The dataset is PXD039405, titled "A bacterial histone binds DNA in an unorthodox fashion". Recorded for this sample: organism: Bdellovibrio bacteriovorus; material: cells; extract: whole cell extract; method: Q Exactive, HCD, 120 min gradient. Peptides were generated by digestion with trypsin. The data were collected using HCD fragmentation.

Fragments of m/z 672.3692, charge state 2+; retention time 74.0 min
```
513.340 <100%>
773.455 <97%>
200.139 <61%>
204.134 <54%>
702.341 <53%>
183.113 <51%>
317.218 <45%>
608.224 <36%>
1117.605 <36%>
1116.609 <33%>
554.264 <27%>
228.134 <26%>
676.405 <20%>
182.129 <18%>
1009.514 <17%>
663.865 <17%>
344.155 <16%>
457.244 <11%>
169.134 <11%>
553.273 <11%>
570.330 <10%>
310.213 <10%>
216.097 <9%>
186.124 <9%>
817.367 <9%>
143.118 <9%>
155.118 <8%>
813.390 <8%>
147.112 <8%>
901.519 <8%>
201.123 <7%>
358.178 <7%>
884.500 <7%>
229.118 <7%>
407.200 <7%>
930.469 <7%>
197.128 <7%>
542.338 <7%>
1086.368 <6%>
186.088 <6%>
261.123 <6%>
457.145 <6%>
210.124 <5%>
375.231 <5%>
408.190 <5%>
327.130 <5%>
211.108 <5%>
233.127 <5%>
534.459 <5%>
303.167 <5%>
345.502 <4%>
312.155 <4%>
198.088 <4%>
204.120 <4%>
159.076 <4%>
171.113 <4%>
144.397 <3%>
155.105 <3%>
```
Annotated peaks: 147.11 y1 +K; 204.13 y2 +G; 317.22 y3 +I; 513.34 y5 +PV; 676.41 y6 +Y; 773.46 y7 +P; 901.52 y8 +Q; 1116.61 y10 +TN; 228.13 b2 +QV; 186.12 y2-H2O; 884.50 y8-NH3; 210.12 b2-H2O; 211.11 b2-NH3; 312.16 b3-NH3; 553.27 b5-H2O; 554.26 b5-NH3; 813.39 b7-H2O; 1009.51 b9-H2O; 200.14 a2; 663.87 parent-NH3(2+); 143.12 IG-CO internal; 169.13 PV-CO internal; 171.11 IG internal; 183.11 VT-H2O internal; 197.13 PV internal; 198.09 TN-H2O internal; 201.12 VT internal; 216.10 TN internal; 233.13 PY-CO internal; 261.12 PY internal; 310.21 PVI internal; 344.16 TNQ internal; 358.18 PYP internal; 457.24 PYPV internal; 570.33 PYPVI internal; 1117.61 y10 iso1
Sequence: QVTNQPYPVIGK
ID confidence: 0.99
Precursor error: -0.5 ppm | Bond coverage: 8 of 11 | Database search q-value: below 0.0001 | Observed mass: 1342.724 Da